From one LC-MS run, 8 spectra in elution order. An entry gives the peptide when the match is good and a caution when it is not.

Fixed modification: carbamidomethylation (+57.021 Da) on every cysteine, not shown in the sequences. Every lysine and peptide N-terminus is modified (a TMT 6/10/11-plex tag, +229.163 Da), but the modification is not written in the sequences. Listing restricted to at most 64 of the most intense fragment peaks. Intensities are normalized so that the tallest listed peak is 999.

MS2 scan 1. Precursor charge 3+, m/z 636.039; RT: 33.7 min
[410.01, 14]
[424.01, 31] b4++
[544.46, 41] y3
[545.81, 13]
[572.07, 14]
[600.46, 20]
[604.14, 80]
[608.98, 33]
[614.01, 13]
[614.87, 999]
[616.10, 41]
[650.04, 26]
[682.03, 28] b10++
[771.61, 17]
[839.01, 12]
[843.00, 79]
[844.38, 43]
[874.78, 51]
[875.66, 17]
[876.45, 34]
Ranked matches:
1. ATSKPM[Oxidation]GGSAPAK (confidence 90%)
Mods: oxidation on M6
Calculated mass: 1905.0962 Da
Share of listed intensity explained: 6%
Backbone bonds with an ion: 2 of 12
Source protein: Cytoskeleton-associated protein 5 (CKAP5, Q14008)
Position in protein: 1090-1102

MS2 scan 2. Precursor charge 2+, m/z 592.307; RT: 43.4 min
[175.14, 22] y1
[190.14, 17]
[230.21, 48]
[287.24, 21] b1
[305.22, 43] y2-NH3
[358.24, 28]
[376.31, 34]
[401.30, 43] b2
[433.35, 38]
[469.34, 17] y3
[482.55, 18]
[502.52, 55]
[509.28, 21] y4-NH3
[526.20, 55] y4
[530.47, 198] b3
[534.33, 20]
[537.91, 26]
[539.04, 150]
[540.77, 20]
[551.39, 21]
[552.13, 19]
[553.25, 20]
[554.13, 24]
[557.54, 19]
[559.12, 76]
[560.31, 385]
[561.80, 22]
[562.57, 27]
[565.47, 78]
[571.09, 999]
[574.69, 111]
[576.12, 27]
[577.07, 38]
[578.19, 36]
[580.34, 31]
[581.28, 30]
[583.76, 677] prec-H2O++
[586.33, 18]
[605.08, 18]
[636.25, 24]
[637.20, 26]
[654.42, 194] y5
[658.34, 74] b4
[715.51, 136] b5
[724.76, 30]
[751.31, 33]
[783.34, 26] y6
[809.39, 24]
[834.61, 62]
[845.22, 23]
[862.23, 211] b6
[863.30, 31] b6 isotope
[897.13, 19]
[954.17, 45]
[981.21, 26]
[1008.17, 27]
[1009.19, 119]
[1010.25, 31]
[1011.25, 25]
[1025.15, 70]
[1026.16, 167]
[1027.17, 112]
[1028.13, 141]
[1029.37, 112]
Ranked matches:
1. GNEQGFFR (confidence 99%)
Mods: only the fixed ones
Calculated mass: 1182.5985 Da
Share of listed intensity explained: 33%
Backbone bonds with an ion: 7 of 7
Source protein: Fibrillin-3 (FBN3, Q75N90)
Position in protein: 2744-2751

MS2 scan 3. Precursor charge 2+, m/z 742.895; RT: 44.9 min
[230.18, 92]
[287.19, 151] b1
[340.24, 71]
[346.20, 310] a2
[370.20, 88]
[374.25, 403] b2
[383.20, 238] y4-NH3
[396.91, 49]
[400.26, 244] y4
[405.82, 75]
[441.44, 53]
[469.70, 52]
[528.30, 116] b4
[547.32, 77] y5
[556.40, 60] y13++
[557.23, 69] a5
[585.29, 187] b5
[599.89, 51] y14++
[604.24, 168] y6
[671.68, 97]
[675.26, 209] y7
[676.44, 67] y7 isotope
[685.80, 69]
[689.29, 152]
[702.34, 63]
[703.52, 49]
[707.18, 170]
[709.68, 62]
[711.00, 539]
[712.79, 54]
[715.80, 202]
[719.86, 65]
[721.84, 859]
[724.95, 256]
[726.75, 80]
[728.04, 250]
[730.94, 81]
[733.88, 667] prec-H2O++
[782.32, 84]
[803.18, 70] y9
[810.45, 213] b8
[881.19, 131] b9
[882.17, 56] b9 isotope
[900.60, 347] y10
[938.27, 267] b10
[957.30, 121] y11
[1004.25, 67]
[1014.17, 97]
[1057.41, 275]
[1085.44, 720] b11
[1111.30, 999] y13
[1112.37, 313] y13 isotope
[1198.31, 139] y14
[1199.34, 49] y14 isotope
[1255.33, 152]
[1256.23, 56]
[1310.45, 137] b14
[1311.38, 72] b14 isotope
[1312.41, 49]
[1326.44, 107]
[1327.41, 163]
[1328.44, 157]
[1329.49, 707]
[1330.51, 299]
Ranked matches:
1. GSPGGPGAAGFPGAR (confidence 99%)
Mods: only the fixed ones
Calculated mass: 1483.7735 Da
Share of listed intensity explained: 54%
Backbone bonds with an ion: 10 of 14
Source protein: Collagen alpha-1(III) chain (COL3A1, P02461)
Position in protein: 864-878

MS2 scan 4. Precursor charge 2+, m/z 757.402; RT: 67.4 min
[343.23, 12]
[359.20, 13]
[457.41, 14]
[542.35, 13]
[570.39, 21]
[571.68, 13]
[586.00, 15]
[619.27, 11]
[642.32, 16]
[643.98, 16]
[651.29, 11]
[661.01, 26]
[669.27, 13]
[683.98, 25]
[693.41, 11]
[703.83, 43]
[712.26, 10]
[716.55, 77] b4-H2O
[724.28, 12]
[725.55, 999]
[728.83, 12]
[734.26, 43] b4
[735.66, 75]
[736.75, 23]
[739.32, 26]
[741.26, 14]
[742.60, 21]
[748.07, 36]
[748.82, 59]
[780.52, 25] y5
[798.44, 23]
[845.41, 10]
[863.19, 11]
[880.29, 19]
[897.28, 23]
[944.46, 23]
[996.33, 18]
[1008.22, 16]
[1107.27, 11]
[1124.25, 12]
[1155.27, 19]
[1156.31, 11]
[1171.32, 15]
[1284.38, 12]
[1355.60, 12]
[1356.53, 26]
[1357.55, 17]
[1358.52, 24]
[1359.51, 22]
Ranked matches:
1. LFEDGEM[Oxidation]AK (confidence 50%)

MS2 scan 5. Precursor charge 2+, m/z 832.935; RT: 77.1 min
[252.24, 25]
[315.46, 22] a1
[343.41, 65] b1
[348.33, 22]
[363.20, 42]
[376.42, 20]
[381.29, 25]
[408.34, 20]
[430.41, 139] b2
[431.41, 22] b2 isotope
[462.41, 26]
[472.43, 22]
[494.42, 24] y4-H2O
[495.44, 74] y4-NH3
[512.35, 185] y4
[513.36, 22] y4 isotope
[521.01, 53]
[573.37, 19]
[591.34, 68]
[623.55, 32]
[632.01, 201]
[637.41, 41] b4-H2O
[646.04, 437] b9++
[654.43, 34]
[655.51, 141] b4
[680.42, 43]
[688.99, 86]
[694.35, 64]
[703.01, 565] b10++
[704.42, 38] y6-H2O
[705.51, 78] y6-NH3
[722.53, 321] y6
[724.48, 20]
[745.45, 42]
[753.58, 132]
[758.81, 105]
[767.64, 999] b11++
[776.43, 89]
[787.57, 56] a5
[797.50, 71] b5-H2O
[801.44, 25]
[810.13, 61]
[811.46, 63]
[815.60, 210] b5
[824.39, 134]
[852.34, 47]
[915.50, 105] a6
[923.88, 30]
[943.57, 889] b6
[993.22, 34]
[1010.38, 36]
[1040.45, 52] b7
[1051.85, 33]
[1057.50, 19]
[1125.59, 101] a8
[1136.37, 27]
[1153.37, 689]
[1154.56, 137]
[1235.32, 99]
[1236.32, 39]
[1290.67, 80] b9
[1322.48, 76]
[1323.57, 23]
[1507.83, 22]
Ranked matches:
1. LSPQCQPLHNEL (confidence 99%)
Mods: only the fixed ones
Calculated mass: 1663.8555 Da
Share of listed intensity explained: 63%
Backbone bonds with an ion: 10 of 11
Source protein: N-sulphoglucosamine sulphohydrolase (SGSH, P51688)
Position in protein: 491-502

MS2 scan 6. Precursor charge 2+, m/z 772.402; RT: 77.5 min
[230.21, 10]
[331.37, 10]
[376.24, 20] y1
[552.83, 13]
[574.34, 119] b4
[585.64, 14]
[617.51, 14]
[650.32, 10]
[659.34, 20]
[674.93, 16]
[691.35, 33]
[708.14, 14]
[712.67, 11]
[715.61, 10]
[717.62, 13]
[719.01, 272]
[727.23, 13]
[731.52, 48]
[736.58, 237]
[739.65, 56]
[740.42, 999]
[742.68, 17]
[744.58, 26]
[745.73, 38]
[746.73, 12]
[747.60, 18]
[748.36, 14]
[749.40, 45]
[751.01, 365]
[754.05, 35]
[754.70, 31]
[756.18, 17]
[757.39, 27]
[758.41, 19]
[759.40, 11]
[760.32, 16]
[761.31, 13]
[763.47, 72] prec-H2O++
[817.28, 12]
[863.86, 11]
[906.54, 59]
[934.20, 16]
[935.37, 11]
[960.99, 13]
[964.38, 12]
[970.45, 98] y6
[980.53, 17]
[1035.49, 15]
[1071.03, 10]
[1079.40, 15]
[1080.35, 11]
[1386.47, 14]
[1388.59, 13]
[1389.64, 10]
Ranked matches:
1. TAGDGWFGM[Oxidation]K (confidence 90%)
Mods: oxidation on M9
Calculated mass: 1542.7906 Da
Share of listed intensity explained: 10%
Backbone bonds with an ion: 2 of 9
Source protein: Deoxynucleotidyltransferase terminal-interacting protein 2 (DNTTIP2, Q5QJE6)
Position in protein: 640-649

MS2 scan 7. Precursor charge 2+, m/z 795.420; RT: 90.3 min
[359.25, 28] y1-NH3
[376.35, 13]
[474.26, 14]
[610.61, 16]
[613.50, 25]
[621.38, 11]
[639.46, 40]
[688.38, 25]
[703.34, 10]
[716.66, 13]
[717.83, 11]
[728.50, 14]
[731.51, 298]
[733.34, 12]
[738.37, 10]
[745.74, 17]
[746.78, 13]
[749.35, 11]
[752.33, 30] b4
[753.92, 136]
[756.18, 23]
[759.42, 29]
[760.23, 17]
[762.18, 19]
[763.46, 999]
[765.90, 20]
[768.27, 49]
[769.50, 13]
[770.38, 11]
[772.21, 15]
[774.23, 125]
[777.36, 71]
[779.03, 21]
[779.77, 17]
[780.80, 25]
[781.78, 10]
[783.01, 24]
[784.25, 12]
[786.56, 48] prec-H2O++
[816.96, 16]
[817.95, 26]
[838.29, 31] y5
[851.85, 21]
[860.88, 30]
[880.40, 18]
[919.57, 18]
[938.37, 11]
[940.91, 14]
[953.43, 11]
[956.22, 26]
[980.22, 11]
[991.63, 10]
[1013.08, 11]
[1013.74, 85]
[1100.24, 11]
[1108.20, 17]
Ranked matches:
1. M[Oxidation]IFDVESM[Oxidation]K (confidence 90%)
Mods: oxidation on M1 and oxidation on M8
Calculated mass: 1588.8246 Da
Share of listed intensity explained: 5%
Backbone bonds with an ion: 1 of 8
Source protein: Poly [ADP-ribose] polymerase 1 (PARP1, P09874)
Position in protein: 675-683

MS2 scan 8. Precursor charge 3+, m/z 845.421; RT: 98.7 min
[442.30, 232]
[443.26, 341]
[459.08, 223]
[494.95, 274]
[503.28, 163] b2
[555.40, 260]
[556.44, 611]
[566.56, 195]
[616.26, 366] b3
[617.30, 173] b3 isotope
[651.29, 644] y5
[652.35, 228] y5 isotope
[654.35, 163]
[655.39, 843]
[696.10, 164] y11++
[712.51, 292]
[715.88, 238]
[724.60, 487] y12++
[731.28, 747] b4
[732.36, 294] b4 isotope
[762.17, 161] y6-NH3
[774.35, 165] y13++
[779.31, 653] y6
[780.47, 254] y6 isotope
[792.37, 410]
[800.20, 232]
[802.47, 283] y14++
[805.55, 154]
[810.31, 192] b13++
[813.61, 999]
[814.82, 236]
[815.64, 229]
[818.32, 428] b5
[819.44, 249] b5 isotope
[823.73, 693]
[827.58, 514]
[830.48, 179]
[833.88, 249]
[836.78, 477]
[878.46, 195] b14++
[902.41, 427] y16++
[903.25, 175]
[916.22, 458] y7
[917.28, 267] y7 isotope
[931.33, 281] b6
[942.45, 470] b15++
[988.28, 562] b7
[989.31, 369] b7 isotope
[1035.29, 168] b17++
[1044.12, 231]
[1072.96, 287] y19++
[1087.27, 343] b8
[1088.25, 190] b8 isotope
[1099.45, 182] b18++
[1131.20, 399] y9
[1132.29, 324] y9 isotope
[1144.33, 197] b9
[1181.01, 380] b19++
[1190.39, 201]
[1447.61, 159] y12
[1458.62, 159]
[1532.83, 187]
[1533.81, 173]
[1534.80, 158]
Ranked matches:
1. CLIDSLGVGCVSQHQGQQYR (confidence 99%)
Mods: only the fixed ones
Calculated mass: 2533.2369 Da
Share of listed intensity explained: 55%
Backbone bonds with an ion: 16 of 19
Source protein: Chondroitin sulfate glucuronyltransferase (CHPF2, Q9P2E5)
Position in protein: 262-281

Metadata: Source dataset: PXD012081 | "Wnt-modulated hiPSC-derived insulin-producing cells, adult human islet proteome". The material is from Homo sapiens. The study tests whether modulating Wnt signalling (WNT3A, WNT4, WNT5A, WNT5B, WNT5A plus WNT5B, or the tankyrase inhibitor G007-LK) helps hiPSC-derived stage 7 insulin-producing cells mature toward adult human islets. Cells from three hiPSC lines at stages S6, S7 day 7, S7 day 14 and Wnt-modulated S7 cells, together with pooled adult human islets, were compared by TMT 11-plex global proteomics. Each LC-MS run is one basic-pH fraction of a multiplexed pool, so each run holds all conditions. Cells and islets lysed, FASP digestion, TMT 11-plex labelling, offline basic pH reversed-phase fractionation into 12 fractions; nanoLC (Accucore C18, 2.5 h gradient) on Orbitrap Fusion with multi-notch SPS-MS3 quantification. Recorded for this sample: run type: fraction series; material: hiPSC-derived pancreatic endocrine cells and adult pancreatic islets (mixed in TMT pool); extract: basic pH reversed-phase peptide fraction. Digestion of the proteins employed trypsin. These are CID spectra acquired on Orbitrap Fusion. Fragment masses are of low resolution, good to about 0.5 m/z.